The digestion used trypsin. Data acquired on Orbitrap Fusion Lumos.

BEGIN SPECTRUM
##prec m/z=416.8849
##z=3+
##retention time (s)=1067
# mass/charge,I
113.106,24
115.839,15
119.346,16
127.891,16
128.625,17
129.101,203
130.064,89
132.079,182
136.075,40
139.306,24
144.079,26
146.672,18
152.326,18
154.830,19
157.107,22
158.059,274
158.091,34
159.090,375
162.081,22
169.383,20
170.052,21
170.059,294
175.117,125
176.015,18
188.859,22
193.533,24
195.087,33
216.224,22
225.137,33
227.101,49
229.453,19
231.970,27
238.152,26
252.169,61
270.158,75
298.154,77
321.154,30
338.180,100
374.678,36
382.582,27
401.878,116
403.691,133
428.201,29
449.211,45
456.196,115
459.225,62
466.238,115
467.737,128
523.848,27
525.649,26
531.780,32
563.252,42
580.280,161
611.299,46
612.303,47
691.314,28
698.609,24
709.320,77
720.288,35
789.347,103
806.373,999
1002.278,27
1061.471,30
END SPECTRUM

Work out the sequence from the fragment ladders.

Neutral mass 1247.633 Da (precursor m/z 416.8849, 3+).

y ions, from the C-terminus, starting at water plus a proton (19.018):
y1 175.117: +156.099 = R
y2 338.180: +163.063 = Y
y3 466.238: +128.058 = Q
y4 580.280: +114.042 = N
y5 709.320: +129.040 = E
y6 806.373: +97.053 = P
Step from the final y ion to the whole peptide (MH+): 442.27 = a gap, not read here

Combined: [gap 442.27]PENQYR. These steps give only the mass of each gap.

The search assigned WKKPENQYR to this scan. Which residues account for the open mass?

442.27: WKK, 442.269 by calculation
Total: 1247.641 Da calculated, 1247.633 Da from the precursor.

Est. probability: 0.99
Ions assigned:
y1 175.12
y2 338.18
y3 466.24
y4 580.28
y5 709.32
y6 806.37
y6^2+ 403.69
y7^2+ 467.74
y8^2+ 531.78
y1-18 157.11
y1-17 158.09
y2-17 321.15
y3-17 449.21
y4-17 563.25
y5-18 691.31
y6-17 789.35
y7-17^2+ 459.23
b2-17 298.15
int PE 227.10
Imm-Y 136.08
Imm-W 159.09